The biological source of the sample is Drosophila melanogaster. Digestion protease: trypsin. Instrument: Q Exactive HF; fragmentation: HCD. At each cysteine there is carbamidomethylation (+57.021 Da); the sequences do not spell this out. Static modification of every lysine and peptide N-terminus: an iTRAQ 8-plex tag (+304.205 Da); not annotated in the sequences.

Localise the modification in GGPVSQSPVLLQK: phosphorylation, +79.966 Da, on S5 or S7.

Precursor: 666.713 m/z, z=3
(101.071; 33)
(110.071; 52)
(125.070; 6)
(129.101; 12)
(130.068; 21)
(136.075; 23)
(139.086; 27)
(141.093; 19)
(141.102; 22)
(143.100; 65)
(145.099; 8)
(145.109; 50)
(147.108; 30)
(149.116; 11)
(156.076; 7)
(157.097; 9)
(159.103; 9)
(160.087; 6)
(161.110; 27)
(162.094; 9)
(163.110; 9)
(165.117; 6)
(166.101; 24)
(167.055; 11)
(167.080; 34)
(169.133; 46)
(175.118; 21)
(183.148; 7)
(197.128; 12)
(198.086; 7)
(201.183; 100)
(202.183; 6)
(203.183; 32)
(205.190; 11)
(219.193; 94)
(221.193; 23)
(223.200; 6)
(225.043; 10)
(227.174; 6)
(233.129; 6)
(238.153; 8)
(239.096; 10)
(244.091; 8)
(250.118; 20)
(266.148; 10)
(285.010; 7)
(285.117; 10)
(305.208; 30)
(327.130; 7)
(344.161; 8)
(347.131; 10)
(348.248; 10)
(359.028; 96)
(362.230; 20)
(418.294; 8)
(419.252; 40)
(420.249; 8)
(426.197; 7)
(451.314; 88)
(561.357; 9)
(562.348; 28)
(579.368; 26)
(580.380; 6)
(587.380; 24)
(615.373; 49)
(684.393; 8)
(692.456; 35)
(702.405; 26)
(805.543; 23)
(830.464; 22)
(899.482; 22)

S7, not S5, is consistent with b(5) at 702.405 and b(6) at 830.464. The modification is located at S7, i.e. GGPVSQS(+79.97)PVLLQK.

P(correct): 99%
Peak labels: y(1) 451.314; y(2) 579.368; y(3) 692.456; y(4) 805.543; b(1) 362.230; b(2) 419.252; b(4) 615.373; b(5) 702.405; b(6) 830.464; y(2)-NH3 562.348; b(5)-H2O 684.393; b(7)-H3PO4 899.482; a(4) 587.380; imm Q 101.071